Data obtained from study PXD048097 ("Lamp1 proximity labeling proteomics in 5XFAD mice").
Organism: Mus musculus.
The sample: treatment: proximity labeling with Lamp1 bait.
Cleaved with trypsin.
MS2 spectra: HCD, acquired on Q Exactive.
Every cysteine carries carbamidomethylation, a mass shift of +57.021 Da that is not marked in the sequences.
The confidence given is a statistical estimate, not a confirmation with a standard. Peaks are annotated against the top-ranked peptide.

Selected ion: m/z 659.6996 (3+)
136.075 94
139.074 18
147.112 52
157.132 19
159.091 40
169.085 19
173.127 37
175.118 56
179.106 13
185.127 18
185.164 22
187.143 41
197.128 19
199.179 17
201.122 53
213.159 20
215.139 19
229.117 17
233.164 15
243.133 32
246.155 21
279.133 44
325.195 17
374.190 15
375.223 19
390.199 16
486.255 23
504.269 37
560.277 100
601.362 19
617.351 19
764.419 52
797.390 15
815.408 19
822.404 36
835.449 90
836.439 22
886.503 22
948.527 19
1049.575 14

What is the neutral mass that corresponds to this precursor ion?
That works out to 1976.077 Da: (m/z − 1.00728) × 3.

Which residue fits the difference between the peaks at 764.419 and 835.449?
The step is 71.030; alanine (A) has residue mass 71.037 and matches it.

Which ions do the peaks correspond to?
  147.112 y1
  375.223 y3
  504.269 y4
  617.351 y5
  764.419 y6
  835.449 y7
  948.527 y8
  1049.575 y9
  486.255 b4
  815.408 b7
  797.390 b7-18
  390.199 internal FLE

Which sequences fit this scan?
EKDLETVLTLAFLEIDK (confident)

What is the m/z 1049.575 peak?
The identity of the m/z 1049.575 peak is y9: the last 9 residues (TLAFLEIDK), charge 1+.

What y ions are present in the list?
y1, y3, y4, y5, y6, y7, y8 and y9.

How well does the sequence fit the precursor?
Compared with the calculated m/z (659.6979), the error amounts to +2.6 ppm.